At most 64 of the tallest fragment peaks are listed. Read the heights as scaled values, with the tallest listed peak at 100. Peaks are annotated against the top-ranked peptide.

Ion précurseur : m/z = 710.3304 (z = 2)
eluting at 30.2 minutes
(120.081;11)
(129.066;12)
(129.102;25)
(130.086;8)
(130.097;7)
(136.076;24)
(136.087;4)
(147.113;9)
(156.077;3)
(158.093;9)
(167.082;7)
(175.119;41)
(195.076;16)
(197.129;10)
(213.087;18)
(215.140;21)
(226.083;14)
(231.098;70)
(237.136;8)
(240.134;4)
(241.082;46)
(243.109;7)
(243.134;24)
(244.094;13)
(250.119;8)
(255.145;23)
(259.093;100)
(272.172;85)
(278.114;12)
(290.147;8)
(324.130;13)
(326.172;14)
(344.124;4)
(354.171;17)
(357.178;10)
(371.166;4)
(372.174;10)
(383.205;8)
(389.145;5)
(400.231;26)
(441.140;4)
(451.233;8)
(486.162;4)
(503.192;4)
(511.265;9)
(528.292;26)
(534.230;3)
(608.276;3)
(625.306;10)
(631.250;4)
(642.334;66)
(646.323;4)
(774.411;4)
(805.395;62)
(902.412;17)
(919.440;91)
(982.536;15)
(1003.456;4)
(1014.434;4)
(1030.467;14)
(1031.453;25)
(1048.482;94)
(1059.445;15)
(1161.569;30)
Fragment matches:
immonium Y	136.076
y1-NH3	158.093
y1	175.119
internal-EI-CO	215.140
internal-EN-H2O	226.083
a2	231.098
b2-H2O	241.082
internal-NQ	243.109
internal-EI	243.134
internal-EN	244.094
internal-NY-CO	250.119
y2-NH3	255.145
b2	259.093
y2	272.172
internal-NY	278.114
internal-IEN	357.178
internal-NQQ	371.166
b3	372.174
y3-NH3	383.205
y3	400.231
y4-NH3	511.265
y4	528.292
internal-YNQQ	534.230
y5-NH3	625.306
y5	642.334
y6	805.395
y7-NH3	902.412
y7	919.440
y8-H2O	1030.467
y8-NH3	1031.453
y8	1048.482
y9	1161.569
Candidate: EEIENYNQQPR [0.99]
PTMs: none
Chemical formula: C59H90N18O23
Monoisotopic mass: 1418.6426 Da
Error: +2.6 ppm
Intensity explained: 79%
Cleavages seen: 9 of 10
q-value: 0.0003
Protein match: Uncharacterized protein (TDE_0510, Q73QD3)
Order not fixed by the main ion series: none

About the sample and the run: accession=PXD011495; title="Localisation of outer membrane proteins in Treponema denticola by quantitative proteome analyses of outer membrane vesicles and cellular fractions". Taxonomy: Treponema denticola ATCC 35405. Conditions of this sample: strain: ATCC 35405. The enzyme used for digestion was trypsin. Acquisition: HCD on Q Exactive.